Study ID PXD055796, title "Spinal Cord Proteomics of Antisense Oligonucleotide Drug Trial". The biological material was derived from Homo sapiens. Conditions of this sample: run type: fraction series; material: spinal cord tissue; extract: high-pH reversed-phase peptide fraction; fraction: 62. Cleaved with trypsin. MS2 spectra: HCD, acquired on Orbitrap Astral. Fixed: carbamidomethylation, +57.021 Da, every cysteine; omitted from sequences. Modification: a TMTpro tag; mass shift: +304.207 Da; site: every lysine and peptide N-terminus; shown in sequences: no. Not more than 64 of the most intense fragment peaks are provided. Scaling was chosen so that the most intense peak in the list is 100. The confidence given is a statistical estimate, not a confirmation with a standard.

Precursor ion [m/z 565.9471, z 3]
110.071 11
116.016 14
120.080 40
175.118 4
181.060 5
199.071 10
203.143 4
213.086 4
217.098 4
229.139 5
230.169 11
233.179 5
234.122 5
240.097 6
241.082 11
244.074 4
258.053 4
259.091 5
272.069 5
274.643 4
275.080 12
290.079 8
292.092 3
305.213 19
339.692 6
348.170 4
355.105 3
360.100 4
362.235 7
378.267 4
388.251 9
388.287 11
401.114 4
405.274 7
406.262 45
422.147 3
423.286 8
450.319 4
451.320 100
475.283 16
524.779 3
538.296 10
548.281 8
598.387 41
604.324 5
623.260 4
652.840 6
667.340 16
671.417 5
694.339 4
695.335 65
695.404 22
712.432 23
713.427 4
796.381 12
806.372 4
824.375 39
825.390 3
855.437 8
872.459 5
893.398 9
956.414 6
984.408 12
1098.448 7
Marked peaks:
- 451.320: y1
- 695.335: b3
- 406.262: b1
- 598.387: y2
- 120.080: imm. F
- 824.375: b4
- 712.432: y3
- 695.404: y3-NH3
- 305.213: whole tag
- 667.340: a3
- 796.381: a4
- 984.408: b5
- 275.080: int CN
- 241.082: int EE-H2O
- 538.296: a2
- 855.437: y4-NH3
- 548.281: b2-H2O
- 290.079: int CE
- 1098.448: b6
- 956.414: a5
- 259.091: int EE
- 872.459: y4
- 272.069: int CE-H2O
- 806.372: b4-H2O
- 378.267: a1
- 422.147: int CNF
Best hit: TCEECNFK
ID confidence: 0.99
Molecular formula: C59[13C]14H116N14[15N]4O23S2 | Mass error: -3.4 ppm | Cleavages seen: 6 of 7 | From protein: Integrin beta-4 (ITGB4, P16144) | Location: 647-654 | Organism: Homo sapiens